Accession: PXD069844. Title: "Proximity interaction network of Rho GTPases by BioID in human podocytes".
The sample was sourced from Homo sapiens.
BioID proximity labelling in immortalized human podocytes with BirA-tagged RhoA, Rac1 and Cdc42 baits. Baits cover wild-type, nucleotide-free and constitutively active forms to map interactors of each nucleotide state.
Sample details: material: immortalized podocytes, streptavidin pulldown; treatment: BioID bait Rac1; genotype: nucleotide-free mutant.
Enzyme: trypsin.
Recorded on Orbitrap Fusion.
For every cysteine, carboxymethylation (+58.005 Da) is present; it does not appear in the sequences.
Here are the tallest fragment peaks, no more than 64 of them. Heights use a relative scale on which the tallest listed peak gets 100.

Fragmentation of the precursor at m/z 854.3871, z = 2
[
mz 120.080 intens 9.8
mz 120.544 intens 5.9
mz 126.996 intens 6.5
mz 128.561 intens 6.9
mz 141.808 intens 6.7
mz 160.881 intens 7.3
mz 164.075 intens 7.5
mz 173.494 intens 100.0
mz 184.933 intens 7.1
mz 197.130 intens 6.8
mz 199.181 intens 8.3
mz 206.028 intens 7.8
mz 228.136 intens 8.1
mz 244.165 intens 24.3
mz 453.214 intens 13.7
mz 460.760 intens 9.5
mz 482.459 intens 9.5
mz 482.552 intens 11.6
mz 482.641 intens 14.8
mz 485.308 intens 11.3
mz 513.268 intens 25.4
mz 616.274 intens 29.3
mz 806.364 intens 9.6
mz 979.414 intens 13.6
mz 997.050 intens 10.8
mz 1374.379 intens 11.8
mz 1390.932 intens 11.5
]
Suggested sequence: [Gln->pyro-Glu]-QINNYISCFAPGDPK
P(correct): 0.90
Close rivals: none close
Mods: cyclisation to pyroglutamate on the N-terminus
Intensity explained: 31%
From protein: Dedicator of cytokinesis protein 9 (DOCK9, Q9BZ29)
Measured neutral mass: 1706.760 Da
Order not shown by the fragments: Q1-N4, S7-A10, P11-D13, P14-K15
Ion assignments:
120.080 → Imm-F
197.130 → a2
244.165 → y2
453.214 → b4
513.268 → y5
616.274 → b5
979.414 → y9